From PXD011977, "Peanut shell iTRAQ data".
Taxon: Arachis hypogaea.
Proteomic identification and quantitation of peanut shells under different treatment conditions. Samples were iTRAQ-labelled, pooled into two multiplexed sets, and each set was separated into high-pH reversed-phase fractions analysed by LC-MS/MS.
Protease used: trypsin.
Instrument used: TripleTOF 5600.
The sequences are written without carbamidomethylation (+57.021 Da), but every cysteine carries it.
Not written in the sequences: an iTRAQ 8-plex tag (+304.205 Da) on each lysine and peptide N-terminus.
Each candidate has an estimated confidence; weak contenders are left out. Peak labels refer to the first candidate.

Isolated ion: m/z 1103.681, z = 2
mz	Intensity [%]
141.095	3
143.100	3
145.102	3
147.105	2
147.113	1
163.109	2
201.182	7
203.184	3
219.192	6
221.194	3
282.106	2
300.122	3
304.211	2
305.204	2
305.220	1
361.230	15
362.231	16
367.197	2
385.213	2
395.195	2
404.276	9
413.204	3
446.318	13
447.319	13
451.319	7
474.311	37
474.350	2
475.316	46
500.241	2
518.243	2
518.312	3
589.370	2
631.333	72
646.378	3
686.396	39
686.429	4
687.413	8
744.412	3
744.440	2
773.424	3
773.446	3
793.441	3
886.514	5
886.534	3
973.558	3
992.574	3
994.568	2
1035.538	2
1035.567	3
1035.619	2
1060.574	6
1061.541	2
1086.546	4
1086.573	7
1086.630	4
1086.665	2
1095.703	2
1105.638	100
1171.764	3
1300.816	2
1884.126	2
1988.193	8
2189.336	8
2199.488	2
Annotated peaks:
404.276: b1
451.319: y1
518.312: b2
646.378: b3
793.441: b4
1035.567: b6
1171.764: y8
1300.816: y9
Top candidate: VNQFIEVRPGIVVK
ID confidence: good
Other contenders: none close
Modifications: only the fixed ones | Theoretical neutral mass: 2205.3459 Da | Observed mass: 2205.347 Da